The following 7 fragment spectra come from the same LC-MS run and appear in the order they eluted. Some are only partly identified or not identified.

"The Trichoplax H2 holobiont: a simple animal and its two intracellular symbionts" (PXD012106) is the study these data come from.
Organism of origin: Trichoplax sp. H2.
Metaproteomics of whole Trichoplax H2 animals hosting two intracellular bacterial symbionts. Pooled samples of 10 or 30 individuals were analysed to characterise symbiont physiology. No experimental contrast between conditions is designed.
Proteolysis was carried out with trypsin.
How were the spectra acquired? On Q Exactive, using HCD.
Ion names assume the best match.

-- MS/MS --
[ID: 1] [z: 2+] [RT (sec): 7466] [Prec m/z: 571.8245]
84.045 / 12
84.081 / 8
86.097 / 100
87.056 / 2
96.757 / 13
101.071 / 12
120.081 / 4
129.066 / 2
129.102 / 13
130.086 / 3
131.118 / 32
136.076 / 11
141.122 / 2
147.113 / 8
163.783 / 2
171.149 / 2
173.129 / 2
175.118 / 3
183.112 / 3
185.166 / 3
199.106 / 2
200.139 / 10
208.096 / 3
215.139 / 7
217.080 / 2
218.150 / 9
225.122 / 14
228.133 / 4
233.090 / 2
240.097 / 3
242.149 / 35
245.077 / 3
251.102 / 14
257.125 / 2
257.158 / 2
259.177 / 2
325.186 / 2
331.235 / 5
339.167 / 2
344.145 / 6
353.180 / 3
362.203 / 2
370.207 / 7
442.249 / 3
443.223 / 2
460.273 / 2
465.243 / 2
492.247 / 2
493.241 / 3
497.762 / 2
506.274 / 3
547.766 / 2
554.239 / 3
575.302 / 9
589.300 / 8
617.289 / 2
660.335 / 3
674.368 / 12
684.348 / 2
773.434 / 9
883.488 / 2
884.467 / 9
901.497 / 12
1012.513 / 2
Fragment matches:
ion	m/z
imm(E-H2O)	84.05
imm(K-NH3)	84.08
imm(L/I)	86.10
imm(Q)	101.07
y1-H2O	129.10
y1-NH3	130.09
y1	147.11
y2-H2O	200.14
internal-DE-CO	217.08
y2	218.15
b2-NH3	225.12
internal-QV	228.13
b2	242.15
internal-DE	245.08
internal-QQ	257.13
y3	331.24
internal-VDE	344.15
b3-NH3	353.18
b3	370.21
y8-H2O++	442.25
y4	460.27
y9-H2O++	506.27
y5	575.30
y6	674.37
y7	773.43
y8-H2O	883.49
y8-NH3	884.47
y8	901.50
Match: LQQVVDEIAK
Confidence in the match: 99%
Could also be: -
Error: +0.1 ppm

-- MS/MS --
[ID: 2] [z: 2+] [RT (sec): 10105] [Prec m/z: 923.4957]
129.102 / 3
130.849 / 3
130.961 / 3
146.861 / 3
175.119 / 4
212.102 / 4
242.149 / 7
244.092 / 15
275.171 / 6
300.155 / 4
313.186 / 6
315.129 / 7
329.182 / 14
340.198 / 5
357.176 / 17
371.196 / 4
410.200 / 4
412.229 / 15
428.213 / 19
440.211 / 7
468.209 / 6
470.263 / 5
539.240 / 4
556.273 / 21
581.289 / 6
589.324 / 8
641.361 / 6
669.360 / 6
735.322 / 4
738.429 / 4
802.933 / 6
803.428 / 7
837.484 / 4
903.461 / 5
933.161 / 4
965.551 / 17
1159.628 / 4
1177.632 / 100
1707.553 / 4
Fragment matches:
ion	m/z
y1-H2O	129.10
internal-AGI	242.15
internal-QD	244.09
y3	275.17
b3	313.19
internal-AQD	315.13
internal-DAGI	357.18
b4-H2O	410.20
y4	412.23
b4	428.21
internal-PDGAV	440.21
b6-NH3	539.24
b6	556.27
y12++	589.32
a7	641.36
b7	669.36
y7	738.43
y10	965.55
y12-H2O	1159.63
y12	1177.63
Match: LAQDAGIPDGAVNVIHGAK
Confidence in the match: 98%
Could also be: -
Error: +1.3 ppm

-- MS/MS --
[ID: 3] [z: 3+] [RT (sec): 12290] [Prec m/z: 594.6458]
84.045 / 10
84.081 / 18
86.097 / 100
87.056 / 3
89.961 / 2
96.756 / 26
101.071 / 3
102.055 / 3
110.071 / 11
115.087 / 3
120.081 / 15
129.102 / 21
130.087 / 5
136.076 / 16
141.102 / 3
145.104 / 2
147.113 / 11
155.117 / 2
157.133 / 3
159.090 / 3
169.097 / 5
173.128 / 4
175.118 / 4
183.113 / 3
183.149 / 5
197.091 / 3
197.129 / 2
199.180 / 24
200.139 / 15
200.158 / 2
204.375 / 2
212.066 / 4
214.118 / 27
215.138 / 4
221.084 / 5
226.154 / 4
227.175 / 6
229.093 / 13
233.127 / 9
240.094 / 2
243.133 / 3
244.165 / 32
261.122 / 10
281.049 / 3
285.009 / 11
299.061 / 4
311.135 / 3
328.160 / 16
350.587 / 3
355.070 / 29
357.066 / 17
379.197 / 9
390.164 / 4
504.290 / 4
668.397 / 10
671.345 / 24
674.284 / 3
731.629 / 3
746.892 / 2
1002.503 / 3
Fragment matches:
ion	m/z
imm(E-H2O)	84.05
imm(K-NH3)	84.08
imm(L/I)	86.10
imm(N)	87.06
imm(E)	102.06
imm(H)	110.07
imm(F)	120.08
y1-H2O	129.10
y1-NH3	130.09
imm(Y)	136.08
y1	147.11
b2-NH3	197.09
internal-VP	197.13
b2	214.12
y2-H2O	226.15
internal-NN	229.09
internal-PY-CO	233.13
y2	244.17
internal-PY	261.12
b3-NH3	311.14
b3	328.16
internal-PYE	390.16
y6	668.40
y11++	671.35
Match: VNNIPYEFHPIDVPK
Confidence in the match: 90%
Could also be: -
Error: +0.4 ppm

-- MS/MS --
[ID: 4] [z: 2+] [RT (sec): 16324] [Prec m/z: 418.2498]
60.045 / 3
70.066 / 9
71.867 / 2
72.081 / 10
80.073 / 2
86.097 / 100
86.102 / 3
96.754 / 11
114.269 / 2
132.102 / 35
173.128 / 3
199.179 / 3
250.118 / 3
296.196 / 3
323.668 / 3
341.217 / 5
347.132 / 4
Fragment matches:
ion	m/z
imm(S)	60.05
imm(L/I)	86.10
y1	132.10
a2	199.18
b3	341.22
Match: LINYSLL
Confidence in the match: 60%
Could also be: -

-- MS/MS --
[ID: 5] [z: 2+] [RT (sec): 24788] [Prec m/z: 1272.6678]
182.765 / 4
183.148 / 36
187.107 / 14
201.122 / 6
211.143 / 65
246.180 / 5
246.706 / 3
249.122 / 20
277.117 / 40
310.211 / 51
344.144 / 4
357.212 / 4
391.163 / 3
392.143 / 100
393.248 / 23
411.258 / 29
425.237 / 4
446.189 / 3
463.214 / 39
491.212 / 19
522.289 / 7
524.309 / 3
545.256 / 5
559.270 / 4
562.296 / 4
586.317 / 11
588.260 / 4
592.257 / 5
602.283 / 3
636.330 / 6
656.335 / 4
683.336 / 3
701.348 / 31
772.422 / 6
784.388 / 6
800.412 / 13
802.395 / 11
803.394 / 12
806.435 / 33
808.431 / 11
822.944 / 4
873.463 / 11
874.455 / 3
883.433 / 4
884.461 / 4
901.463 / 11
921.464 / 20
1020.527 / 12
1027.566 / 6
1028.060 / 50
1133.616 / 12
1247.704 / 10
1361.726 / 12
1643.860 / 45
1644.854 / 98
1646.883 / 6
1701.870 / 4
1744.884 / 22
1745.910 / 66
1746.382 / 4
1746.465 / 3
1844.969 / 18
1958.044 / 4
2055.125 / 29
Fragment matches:
ion	m/z
y2	246.18
a2	249.12
b2	277.12
internal-VPL	310.21
internal-EDV	344.14
y3-H2O	357.21
b3	392.14
internal-PLVT	411.26
internal-DVPL	425.24
a4	463.21
b4	491.21
y4	522.29
b5	588.26
y5	636.33
b6-H2O	683.34
b6	701.35
a7	772.42
b7	800.41
y7	806.44
a8	873.46
b8	901.46
y8	921.46
y9	1020.53
y19++	1027.57
y10	1133.62
y12	1361.73
y15	1643.86
y16	1744.88
Match: FEDVPLVTPNADLLVDGLNFEVK
Confidence in the match: 99%
Could also be: -
Error: +2.0 ppm

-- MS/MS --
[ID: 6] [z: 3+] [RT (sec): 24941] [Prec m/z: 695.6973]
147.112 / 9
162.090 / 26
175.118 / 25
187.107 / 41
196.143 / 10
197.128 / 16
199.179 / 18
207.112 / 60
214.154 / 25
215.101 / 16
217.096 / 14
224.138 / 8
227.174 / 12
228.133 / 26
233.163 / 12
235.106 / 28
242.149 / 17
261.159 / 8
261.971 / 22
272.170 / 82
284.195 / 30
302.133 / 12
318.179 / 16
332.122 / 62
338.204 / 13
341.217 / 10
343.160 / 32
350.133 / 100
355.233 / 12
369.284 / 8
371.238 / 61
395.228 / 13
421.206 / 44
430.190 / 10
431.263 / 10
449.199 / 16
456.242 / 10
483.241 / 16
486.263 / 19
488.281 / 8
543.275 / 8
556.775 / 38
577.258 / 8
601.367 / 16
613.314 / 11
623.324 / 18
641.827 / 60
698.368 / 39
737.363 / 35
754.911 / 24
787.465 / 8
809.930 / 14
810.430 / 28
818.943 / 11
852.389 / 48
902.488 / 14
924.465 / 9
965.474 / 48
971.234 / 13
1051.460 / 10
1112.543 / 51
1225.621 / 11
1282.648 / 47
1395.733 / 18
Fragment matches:
ion	m/z
y1	175.12
internal-DV-CO	187.11
internal-VP	197.13
internal-LL-CO	199.18
a2	207.11
internal-QL-CO	214.15
internal-DV	215.10
b2-H2O	217.10
internal-LL	227.17
internal-VQ	228.13
internal-LF-CO	233.16
b2	235.11
internal-QL	242.15
internal-LF	261.16
y2	272.17
internal-LLG	284.20
internal-SDV	302.13
internal-GLF	318.18
b3-H2O	332.12
internal-VQL	341.22
internal-DVQ	343.16
b3	350.13
internal-QLL	355.23
y3	371.24
a4	421.21
internal-SDVQ	430.19
internal-LGLF	431.26
b4	449.20
internal-DVQL	456.24
y8++	483.24
y4	486.26
y9++	556.78
b5	577.26
y10++	613.31
y5	623.32
y11++	641.83
y12++	698.37
y6	737.36
y13++	754.91
y14-H2O++	809.93
y14-NH3++	810.43
y14++	818.94
y7	852.39
y8	965.47
y9	1112.54
y10	1225.62
y11	1282.65
y12	1395.73
Match: FSDVQLLGLFLDNHDVPR
Confidence in the match: 99%
Could also be: -
Error: +0.5 ppm

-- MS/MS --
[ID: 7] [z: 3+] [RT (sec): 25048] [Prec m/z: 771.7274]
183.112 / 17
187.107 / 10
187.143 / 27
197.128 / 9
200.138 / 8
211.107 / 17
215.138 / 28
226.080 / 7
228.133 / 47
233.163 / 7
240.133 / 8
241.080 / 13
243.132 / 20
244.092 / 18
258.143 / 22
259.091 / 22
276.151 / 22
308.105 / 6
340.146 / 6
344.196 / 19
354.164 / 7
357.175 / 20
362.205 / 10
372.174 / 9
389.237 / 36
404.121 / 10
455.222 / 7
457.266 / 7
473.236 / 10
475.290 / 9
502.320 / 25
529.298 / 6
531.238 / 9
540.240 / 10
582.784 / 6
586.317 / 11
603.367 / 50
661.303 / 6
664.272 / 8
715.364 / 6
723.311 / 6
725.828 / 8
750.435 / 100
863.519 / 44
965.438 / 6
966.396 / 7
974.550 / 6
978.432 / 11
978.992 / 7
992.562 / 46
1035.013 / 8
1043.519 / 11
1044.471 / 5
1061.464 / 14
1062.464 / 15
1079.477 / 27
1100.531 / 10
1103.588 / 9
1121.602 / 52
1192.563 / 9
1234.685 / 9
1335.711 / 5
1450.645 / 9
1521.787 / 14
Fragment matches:
ion	m/z
internal-TI-CO	187.14
internal-TI-H2O	197.13
a2	200.14
b2-NH3	211.11
internal-TI	215.14
internal-NE-H2O	226.08
b2	228.13
internal-EE-H2O	241.08
internal-IE	243.13
internal-NE	244.09
y2-H2O	258.14
internal-EE	259.09
y2	276.15
internal-C[Carbamidomethyl]F	308.11
b3-NH3	340.15
internal-IFT-H2O	344.20
internal-IEE-H2O	354.16
b3	357.18
internal-IFT	362.21
internal-IEE	372.17
y3	389.24
internal-NEC[Carbamidomethyl]	404.12
internal-TLLE	457.27
internal-IFTL	475.29
y4	502.32
b9-H2O++	531.24
b9++	540.24
y5	603.37
b11++	661.30
b5	664.27
b12++	725.83
y6	750.44
y7	863.52
y8-H2O	974.55
b8	978.43
y16++	978.99
y8	992.56
y17-NH3++	1035.01
y17++	1043.52
b9-H2O	1061.46
b9-H2O isotope	1062.46
b9	1079.48
y18++	1100.53
y9-H2O	1103.59
y9	1121.60
b10	1192.56
y10	1234.69
b12	1450.65
y13	1521.79
Match: INEC[Carbamidomethyl]FKGETIEEIFTLLEK
Confidence in the match: 99%
Could also be: -
Error: -0.3 ppm